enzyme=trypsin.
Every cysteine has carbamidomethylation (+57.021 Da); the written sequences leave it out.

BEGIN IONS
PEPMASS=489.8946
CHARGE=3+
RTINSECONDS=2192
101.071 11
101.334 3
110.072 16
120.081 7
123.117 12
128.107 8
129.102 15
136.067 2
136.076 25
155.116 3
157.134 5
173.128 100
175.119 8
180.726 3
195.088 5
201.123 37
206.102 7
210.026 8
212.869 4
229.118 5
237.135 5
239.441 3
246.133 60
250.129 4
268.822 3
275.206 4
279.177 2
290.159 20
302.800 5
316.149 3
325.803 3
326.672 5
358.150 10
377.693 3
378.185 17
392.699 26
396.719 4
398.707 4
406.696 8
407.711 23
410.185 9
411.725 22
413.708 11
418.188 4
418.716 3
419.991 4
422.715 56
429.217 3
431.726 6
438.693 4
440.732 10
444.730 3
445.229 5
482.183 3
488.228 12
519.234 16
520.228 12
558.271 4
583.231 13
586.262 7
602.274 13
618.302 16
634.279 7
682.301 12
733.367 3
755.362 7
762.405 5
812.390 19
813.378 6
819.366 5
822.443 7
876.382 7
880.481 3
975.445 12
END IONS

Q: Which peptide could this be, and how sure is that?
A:
- TVDIYGHVTCM[Oxidation]R (very strong)

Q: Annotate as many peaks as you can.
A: 110.07 -> immonium H | 136.08 -> immonium Y | 173.13 -> a2 | 175.12 -> y1 | 201.12 -> b2 | 316.15 -> b3 | 358.15 -> int. YGH | 378.19 -> y6-CH4SO 2+ | 406.70 -> y7-CH4SO 2+ | 410.19 -> y6 2+ | 418.19 -> y3-CH4SO | 438.69 -> y7 2+ | 482.18 -> y3 | 488.23 -> y8-CH4SO 2+ | 519.23 -> y4-CH4SO | 520.23 -> y8 2+ | 583.23 -> y4 | 618.30 -> y5-CH4SO | 634.28 -> y10 2+ | 682.30 -> y5 | 755.36 -> y6-CH4SO | 819.37 -> y6 | 876.38 -> y7 | 975.45 -> y8-CH4SO

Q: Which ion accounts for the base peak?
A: mz=173.128; ion=a2; description=the first 2 residues (TV), charge 1+, minus CO

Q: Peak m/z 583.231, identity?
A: m/z 583.231 is y4: the last 4 residues (TCMR), charge 1+.

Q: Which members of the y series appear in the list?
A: y1, y3, y4, y5, y6, y7, y8 and y10.

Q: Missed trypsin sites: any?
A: Missed sites: 0.